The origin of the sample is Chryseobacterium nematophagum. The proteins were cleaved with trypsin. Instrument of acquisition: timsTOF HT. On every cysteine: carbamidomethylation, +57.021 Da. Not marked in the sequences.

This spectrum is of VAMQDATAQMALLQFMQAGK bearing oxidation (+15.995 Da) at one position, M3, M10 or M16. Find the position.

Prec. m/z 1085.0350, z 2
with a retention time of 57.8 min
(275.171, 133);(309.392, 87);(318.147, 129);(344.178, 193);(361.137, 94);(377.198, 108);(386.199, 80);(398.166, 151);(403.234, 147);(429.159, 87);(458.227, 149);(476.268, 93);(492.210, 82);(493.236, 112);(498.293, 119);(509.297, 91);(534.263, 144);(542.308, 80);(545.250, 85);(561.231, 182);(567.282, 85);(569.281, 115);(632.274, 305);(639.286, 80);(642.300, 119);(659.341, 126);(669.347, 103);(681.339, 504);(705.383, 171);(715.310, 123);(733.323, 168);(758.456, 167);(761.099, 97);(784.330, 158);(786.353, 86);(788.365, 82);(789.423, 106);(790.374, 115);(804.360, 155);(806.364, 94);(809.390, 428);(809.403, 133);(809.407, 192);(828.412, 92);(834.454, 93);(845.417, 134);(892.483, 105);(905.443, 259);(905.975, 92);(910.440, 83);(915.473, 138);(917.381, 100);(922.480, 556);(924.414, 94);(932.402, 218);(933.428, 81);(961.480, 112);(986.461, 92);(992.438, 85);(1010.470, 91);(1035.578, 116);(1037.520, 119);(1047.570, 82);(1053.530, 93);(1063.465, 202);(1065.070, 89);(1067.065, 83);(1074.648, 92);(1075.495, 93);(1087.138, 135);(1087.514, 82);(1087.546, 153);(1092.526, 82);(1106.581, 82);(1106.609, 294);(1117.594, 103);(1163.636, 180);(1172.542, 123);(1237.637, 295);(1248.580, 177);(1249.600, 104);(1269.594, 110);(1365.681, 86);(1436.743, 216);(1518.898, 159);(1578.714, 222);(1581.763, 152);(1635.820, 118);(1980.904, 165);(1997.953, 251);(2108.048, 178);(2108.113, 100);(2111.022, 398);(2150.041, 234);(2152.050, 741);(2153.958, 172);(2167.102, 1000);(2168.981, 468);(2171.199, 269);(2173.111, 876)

site: M3 | peptide: VAM(ox)QDATAQMALLQFMQAGK. On the basis of b6 at 632.274, b9 at 932.402 and y11 at 1237.637, the site that fits is M3, not M10. Ion(s) b6 at 632.274, y6 at 681.339 and y8 at 922.480: match for M3, no match for M16.

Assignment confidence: 0.99
Peak assignments:
  275.17 y3
  318.15 b3
  386.20 y4-NH3
  403.23 y4
  534.26 y5
  561.23 b5
  632.27 b6
  681.34 y6
  715.31 b7-H2O
  733.32 b7
  786.35 b8-H2O
  804.36 b8
  809.40 y7
  905.44 y8-NH3
  922.48 y8
  932.40 b9
  1035.58 y9
  1063.47 b10
  1106.61 y10
  1237.64 y11
  1365.68 y12
  1436.74 y13
  1980.90 y18-H2O